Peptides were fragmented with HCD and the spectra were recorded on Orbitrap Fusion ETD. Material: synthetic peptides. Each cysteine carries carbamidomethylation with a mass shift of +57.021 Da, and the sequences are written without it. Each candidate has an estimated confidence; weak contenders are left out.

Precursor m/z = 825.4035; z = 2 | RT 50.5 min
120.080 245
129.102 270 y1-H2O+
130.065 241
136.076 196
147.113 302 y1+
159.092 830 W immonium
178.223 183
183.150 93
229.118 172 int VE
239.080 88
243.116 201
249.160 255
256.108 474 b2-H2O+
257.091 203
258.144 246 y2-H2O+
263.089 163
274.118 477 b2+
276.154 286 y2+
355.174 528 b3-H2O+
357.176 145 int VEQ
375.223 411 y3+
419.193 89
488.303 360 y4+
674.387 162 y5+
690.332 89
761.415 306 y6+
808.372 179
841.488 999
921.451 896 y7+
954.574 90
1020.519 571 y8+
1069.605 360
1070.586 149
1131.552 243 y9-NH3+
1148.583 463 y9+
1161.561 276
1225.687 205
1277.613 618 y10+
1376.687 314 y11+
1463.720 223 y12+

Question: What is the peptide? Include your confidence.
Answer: WSVEQVCSWLVEK, 0.99

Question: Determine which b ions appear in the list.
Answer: b2.

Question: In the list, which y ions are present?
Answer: y1, y2, y3, y4, y5, y6, y7, y8, y9, y10, y11 and y12.

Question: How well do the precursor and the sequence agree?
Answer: Taking 825.4032 as the calculated m/z, the error equals +0.3 ppm.

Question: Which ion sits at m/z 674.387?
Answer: m/z 674.387: y5+, the last 5 residues (WLVEK), charge 1+.